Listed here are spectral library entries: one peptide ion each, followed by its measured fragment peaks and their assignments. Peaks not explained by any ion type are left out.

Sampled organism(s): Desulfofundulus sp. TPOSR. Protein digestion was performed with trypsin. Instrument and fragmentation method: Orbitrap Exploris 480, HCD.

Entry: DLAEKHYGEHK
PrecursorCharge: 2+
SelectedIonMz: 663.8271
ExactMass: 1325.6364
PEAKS
[110.072,206] = imm(H)
[129.103,493] = y1-H2O
[130.087,162] = y1-NH3
[147.113,262] = y1
[201.124,711] = a2
[229.120,608] = b2
[266.160,147] = y2-H2O
[284.173,385] = y2
[300.158,365] = b3
[429.200,168] = b4
[470.240,332] = y4
[505.254,129] = y8-H2O++
[514.254,214] = y8++
[540.771,147] = y9-H2O++
[549.776,786] = y9++
[590.776,366] = b10++
[606.320,306] = y10++
[606.817,309] = y10++ isotope
[615.294,130] = y5-H2O
[633.306,500] = y5
[654.826,961] = precursor-H2O++
[676.348,315] = b6-H2O
[752.349,295] = y6-H2O
[770.365,999] = y6
[857.424,142] = b7
[898.457,536] = y7
[1027.491,202] = y8
[1043.487,465] = b9
[1098.540,333] = y9
[1180.546,178] = b10
//
Confidence: 99%